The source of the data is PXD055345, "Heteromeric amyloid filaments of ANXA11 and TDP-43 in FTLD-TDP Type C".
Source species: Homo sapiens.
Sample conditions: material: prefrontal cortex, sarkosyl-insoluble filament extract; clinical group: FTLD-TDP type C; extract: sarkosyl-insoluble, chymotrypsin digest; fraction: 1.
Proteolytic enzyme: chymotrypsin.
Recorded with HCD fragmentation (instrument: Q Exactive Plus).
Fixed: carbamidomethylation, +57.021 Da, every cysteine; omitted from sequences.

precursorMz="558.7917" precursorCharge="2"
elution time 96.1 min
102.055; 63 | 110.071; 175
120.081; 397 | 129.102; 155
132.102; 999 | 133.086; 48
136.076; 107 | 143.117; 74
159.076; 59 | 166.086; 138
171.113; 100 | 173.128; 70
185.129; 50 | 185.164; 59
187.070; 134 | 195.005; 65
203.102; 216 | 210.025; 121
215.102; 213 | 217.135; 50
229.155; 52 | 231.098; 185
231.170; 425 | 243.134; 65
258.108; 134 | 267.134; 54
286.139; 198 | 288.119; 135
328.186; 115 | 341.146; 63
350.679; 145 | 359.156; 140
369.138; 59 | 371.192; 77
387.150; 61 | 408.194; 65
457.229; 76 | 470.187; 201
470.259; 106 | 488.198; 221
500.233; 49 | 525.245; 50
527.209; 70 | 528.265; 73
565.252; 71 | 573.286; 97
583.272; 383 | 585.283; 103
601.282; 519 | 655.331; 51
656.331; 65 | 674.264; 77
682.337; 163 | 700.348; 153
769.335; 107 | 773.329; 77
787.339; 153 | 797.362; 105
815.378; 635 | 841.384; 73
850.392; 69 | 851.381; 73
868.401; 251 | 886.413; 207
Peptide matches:
1. TEGAELVDAVL (confidence 99%)
Theoretical neutral mass: 1115.5710 Da
Bonds covered: 9 of 10
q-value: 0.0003
Order not shown by the fragments: T1-E2
Peak assignments:
102.055; 63 (E immonium) | 110.071; 175 (none)
120.081; 397 (none) | 129.102; 155 (none)
132.102; 999 (y1) | 133.086; 48 (none)
136.076; 107 (none) | 143.117; 74 (int AV-CO)
159.076; 59 (int EG-CO) | 166.086; 138 (none)
171.113; 100 (int AV) | 173.128; 70 (none)
185.129; 50 (none) | 185.164; 59 (none)
187.070; 134 (int EG) | 195.005; 65 (none)
203.102; 216 (a2) | 210.025; 121 (none)
215.102; 213 (int VD) | 217.135; 50 (none)
229.155; 52 (none) | 231.098; 185 (b2)
231.170; 425 (y2) | 243.134; 65 (int EL)
258.108; 134 (int EGA) | 267.134; 54 (none)
286.139; 198 (int VDA) | 288.119; 135 (b3)
328.186; 115 (int LVD) | 341.146; 63 (b4-H2O)
350.679; 145 (none) | 359.156; 140 (b4)
369.138; 59 (none) | 371.192; 77 (int GAEL)
387.150; 61 (int EGAE) | 408.194; 65 (none)
457.229; 76 (int ELVD) | 470.187; 201 (b5-H2O)
470.259; 106 (none) | 488.198; 221 (b5)
500.233; 49 (none) | 525.245; 50 (none)
527.209; 70 (none) | 528.265; 73 (none)
565.252; 71 (none) | 573.286; 97 (a6)
583.272; 383 (b6-H2O) | 585.283; 103 (none)
601.282; 519 (b6) | 655.331; 51 (none)
656.331; 65 (none) | 674.264; 77 (none)
682.337; 163 (b7-H2O) | 700.348; 153 (b7)
769.335; 107 (none) | 773.329; 77 (none)
787.339; 153 (none) | 797.362; 105 (b8-H2O)
815.378; 635 (b8) | 841.384; 73 (none)
850.392; 69 (none) | 851.381; 73 (none)
868.401; 251 (b9-H2O) | 886.413; 207 (b9)